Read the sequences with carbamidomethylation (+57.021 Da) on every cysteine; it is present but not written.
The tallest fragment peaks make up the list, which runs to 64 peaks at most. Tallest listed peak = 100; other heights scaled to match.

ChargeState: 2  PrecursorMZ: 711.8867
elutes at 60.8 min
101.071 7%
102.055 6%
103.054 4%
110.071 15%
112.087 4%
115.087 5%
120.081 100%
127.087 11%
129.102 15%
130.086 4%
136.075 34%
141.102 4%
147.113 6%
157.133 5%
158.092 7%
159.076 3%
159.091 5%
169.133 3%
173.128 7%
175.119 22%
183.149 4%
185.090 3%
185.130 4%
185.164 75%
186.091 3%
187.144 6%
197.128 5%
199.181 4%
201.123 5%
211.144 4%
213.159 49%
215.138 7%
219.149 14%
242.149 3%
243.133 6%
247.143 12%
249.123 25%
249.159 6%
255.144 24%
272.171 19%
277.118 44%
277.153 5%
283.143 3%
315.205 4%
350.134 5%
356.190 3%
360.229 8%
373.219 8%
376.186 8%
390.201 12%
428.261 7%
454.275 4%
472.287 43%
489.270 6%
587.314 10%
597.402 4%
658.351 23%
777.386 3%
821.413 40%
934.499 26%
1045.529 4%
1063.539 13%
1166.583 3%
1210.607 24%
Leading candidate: IVFELYADVTPR (prob. 0.99)
Formula: C67H103N15O19 | Intensity explained: 83% | Cleavages seen: 10 of 11 | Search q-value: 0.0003 | Neutral mass: 1421.759 Da | Order not shown by the fragments: I1-V2
Interpreted peaks: [(102.055, "imm E"), (112.087, "imm R-17"), (120.081, "imm F"), (136.075, "imm Y"), (158.092, "y1-17"), (173.128, "internal VT-28"), (175.119, "y1"), (185.164, "a2"), (201.123, "internal VT"), (213.159, "b2"), (215.138, "internal EL-28"), (219.149, "internal VF-28"), (243.133, "internal EL"), (247.143, "internal VF"), (249.123, "internal FE-28"), (249.159, "internal LY-28"), (255.144, "y2-17"), (272.171, "y2"), (277.118, "internal FE"), (277.153, "internal LY"), (350.134, "internal YAD"), (356.190, "y3-17"), (360.229, "b3"), (373.219, "y3"), (376.186, "internal VFE"), (390.201, "internal FEL"), (454.275, "y4-18"), (472.287, "y4"), (489.270, "b4"), (587.314, "y5"), (658.351, "y6"), (821.413, "y7"), (934.499, "y8"), (1045.529, "y9-18"), (1063.539, "y9"), (1210.607, "y10")]

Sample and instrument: For digestion, trypsin was used. Spectra were acquired by HCD fragmentation.